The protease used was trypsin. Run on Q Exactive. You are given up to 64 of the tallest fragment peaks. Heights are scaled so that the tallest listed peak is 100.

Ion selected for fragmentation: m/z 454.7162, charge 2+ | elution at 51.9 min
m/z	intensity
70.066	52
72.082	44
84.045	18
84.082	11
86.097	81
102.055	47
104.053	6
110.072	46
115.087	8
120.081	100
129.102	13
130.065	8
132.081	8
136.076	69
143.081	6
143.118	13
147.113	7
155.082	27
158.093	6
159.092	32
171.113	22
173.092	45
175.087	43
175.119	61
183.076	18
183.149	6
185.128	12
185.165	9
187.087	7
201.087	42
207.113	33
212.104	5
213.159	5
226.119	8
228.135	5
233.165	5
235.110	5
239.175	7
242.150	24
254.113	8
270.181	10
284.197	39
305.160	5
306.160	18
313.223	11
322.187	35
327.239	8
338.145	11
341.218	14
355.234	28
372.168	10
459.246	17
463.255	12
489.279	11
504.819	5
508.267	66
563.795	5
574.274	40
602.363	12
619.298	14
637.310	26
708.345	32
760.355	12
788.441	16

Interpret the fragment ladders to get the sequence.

Precursor record: m/z 454.7162 | charge 2+ | neutral mass 907.418 Da.

y series, read from the C-terminus, beginning at water plus a proton (19.018):
y1 175.119: +156.101 = R
y2 322.187: +147.068 = F
y3 508.267: +186.080 = W
y4 637.310: +129.043 = E
y5 708.345: +71.035 = A
Step from the last y ion to MH+: 200.08 = a gap consistent with A + E

From these steps alone: <200.08>AEWFR.

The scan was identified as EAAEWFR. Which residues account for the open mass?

The gap of 200.08 is EA, calculated 200.080.
Total: 907.419 Da calculated, 907.418 Da from the precursor.

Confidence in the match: firm
Matched peaks: y1 = 175.12 | y2 = 322.19 | y3 = 508.27 | y4 = 637.31 | y5 = 708.35 | b2 = 201.09 | y1-NH3 = 158.09 | y2-NH3 = 305.16 | y4-H2O = 619.30 | b2-H2O = 183.08 | b3-H2O = 254.11 | a1 = 102.06 | a2 = 173.09 | imm(E-H2O) = 84.05 | imm(F) = 120.08 | imm(W) = 159.09